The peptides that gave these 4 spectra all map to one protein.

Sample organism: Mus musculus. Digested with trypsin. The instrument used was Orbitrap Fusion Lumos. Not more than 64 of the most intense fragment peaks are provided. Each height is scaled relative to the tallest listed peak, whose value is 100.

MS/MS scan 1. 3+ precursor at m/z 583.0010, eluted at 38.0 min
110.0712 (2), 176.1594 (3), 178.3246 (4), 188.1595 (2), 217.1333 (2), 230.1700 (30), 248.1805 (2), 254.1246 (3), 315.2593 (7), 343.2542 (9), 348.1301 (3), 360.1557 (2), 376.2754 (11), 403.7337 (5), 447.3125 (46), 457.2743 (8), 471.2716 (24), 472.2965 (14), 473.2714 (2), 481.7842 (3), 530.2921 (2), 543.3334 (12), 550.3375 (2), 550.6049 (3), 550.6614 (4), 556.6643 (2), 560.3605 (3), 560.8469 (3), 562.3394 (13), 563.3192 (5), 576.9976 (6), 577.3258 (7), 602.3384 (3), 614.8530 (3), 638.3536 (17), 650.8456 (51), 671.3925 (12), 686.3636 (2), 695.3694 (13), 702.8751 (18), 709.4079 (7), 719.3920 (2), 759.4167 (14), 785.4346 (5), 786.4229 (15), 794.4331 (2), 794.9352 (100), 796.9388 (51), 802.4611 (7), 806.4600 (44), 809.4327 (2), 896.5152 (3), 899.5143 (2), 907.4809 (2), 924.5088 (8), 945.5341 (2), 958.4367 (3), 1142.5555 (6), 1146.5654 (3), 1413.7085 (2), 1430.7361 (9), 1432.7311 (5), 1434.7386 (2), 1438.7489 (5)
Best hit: [+229.1629]-IEAQNRPFDAK[+229.1629]
Probability: 99%
Ions assigned: 376.2754 y_1 | 447.3125 y_2 | 562.3394 y_3 | 709.4079 y_4 | 806.4600 y_5 | 403.7337 y_5²⁺ | 481.7842 y_6²⁺ | 638.3536 y_9²⁺ | 702.8751 y_10²⁺ | 343.2542 b_1 | 472.2965 b_2 | 543.3334 b_3 | 671.3925 b_4 | 785.4346 b_5 | 471.2716 b_6²⁺ | 650.8456 b_9²⁺ | 686.3636 b_10²⁺ | 945.5341 y_6-NH3 | 473.2714 y_6-NH3²⁺ | 530.2921 y_7-NH3²⁺ | 924.5088 b_6-NH3 | 315.2593 a_1 | 576.9976 parent-H2O³⁺ | 577.3258 parent-NH3³⁺ | 360.1557 internal PFD | 230.1700 cleaved tag

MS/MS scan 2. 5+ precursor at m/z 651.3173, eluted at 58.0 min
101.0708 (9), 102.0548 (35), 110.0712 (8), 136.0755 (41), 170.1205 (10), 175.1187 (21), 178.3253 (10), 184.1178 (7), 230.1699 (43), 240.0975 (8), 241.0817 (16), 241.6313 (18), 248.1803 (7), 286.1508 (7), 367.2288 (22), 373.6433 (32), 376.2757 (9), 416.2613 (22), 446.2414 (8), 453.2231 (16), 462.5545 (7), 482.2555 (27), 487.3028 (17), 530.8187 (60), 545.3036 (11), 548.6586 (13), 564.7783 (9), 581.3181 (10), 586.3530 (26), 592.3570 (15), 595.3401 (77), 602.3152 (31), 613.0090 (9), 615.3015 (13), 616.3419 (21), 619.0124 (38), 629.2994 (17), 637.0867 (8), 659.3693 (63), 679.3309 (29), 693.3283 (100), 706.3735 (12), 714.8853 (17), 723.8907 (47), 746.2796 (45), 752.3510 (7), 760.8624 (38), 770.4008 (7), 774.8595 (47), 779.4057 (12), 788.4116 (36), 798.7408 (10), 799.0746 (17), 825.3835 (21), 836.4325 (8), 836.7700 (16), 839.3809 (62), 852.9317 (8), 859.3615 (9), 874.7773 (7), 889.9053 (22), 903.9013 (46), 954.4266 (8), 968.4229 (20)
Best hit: [+229.1629]-HDC[+45.9877]DLLREQYEEEQESK[+229.1629]AELQR
Probability: 99%
Ions assigned: 175.1187 y_1 | 416.2613 y_3 | 545.3036 y_4 | 616.3419 y_5 | 487.3028 y_6²⁺ | 530.8187 y_7²⁺ | 595.3401 y_8²⁺ | 659.3693 y_9²⁺ | 723.8907 y_10²⁺ | 788.4116 y_11²⁺ | 852.9317 y_12²⁺ | 798.7408 y_17³⁺ | 836.4325 y_18³⁺ | 874.7773 y_19³⁺ | 367.2288 b_1 | 184.1178 b_1²⁺ | 482.2555 b_2 | 241.6313 b_2²⁺ | 746.2796 b_4 | 373.6433 b_4²⁺ | 859.3615 b_5 | 564.7783 b_7²⁺ | 629.2994 b_8²⁺ | 693.3283 b_9²⁺ | 462.5545 b_9³⁺ | 774.8595 b_10²⁺ | 839.3809 b_11²⁺ | 903.9013 b_12²⁺ | 968.4229 b_13²⁺ | 286.1508 y_2-NH3 | 714.8853 y_10-H2O²⁺ | 779.4057 y_11-H2O²⁺ | 101.0708 imm(Q) | 102.0548 imm(E) | 110.0712 imm(H) | 136.0755 imm(Y) | 230.1699 cleaved tag | 799.0746 y_17³⁺ M+1 | 836.7700 y_18³⁺ M+1

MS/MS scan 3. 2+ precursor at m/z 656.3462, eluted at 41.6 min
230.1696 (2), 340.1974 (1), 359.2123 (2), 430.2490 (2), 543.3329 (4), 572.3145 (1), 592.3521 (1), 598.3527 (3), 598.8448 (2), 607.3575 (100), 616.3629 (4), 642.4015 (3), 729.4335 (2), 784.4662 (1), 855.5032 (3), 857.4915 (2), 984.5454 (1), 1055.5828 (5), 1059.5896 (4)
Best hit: [+229.1629]-EALVSQLS[+79.9663]R
Probability: 99%
Ions assigned: 359.2123 b_1 | 430.2490 b_2 | 543.3329 b_3 | 642.4015 b_4 | 729.4335 b_5 | 857.4915 b_6 | 572.3145 y_5-H3PO4 | 784.4662 y_7-H3PO4 | 855.5032 y_8-H3PO4 | 607.3575 parent-H3PO4²⁺ | 230.1696 cleaved tag

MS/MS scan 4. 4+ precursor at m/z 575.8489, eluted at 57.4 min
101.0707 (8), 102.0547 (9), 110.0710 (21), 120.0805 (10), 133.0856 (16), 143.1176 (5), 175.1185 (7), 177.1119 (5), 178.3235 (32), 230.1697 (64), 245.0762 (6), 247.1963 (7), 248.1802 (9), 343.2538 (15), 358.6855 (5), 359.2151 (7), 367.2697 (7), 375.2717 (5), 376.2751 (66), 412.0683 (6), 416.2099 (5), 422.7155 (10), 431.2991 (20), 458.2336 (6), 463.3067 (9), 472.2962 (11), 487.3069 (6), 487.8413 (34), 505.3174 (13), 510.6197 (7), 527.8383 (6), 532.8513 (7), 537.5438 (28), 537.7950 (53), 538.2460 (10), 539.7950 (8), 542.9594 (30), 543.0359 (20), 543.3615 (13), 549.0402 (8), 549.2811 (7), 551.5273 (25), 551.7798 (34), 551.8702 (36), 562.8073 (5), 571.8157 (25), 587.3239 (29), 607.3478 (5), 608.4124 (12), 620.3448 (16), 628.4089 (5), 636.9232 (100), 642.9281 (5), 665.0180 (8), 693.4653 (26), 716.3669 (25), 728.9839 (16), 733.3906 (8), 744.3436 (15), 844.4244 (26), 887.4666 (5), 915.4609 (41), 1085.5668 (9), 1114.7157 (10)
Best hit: [+229.1629]-IEDEQAIGIQLQK[+229.1629]K[+229.1629]
Probability: 99%
Ions assigned: 376.2751 y_1 | 367.2697 y_2²⁺ | 431.2991 y_3²⁺ | 487.8413 y_4²⁺ | 551.8702 y_5²⁺ | 608.4124 y_6²⁺ | 636.9232 y_7²⁺ | 693.4653 y_8²⁺ | 728.9839 y_9²⁺ | 343.2538 b_1 | 472.2962 b_2 | 587.3239 b_3 | 716.3669 b_4 | 844.4244 b_5 | 915.4609 b_6 | 1085.5668 b_8 | 543.3615 y_5-NH3²⁺ | 628.4089 y_7-NH3²⁺ | 887.4666 a_6 | 245.0762 internal ED | 101.0707 imm(Q) | 102.0547 imm(E) | 230.1697 cleaved tag

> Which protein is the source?
Myosin-2 (Myh2, G3UW82).